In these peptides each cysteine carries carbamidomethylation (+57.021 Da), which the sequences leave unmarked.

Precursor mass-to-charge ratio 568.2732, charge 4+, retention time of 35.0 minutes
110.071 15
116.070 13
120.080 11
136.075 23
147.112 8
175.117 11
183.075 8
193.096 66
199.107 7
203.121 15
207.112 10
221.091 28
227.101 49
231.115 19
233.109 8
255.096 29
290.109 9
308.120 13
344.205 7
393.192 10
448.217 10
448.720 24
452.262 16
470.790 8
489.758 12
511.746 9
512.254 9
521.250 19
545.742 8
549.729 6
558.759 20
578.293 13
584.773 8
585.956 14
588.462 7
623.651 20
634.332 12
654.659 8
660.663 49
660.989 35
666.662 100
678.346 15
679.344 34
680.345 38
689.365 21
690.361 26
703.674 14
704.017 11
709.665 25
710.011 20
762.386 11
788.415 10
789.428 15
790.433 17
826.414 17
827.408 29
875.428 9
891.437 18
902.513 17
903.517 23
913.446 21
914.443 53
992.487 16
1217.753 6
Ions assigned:
- y(1) +R, 175.117
- y(3) +MS, 393.192
- y(4) +Q, 521.250
- y(5) +L, 634.332
- y(6) +Q, 762.386
- y(7) +E, 891.437
- y(8) +T, 992.487
- y(15)+++, 585.956
- y(16)+++ +L, 623.651
- y(17)+++ +E, 666.662
- b(15)++, 875.428
- y(10)-H2O++, 584.773
- b(2)-H2O, 255.096
- a(1), 116.070
- H immonium, 110.071
Assignment: (+42.01)-TEELNREVAGHTEQLQMSR
ID confidence: 99%
Mods: acetylation on the N-terminus | Molecular formula: C92H152N30O35S | Cleavages seen: 10 of 18 | Species: Homo sapiens | Measured neutral mass: 2269.064 Da

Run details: The biological source of the sample is Homo sapiens. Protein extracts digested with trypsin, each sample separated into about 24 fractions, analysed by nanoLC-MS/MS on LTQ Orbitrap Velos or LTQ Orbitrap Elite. Proteins were proteolysed with trypsin. MS2 fragmentation method: HCD.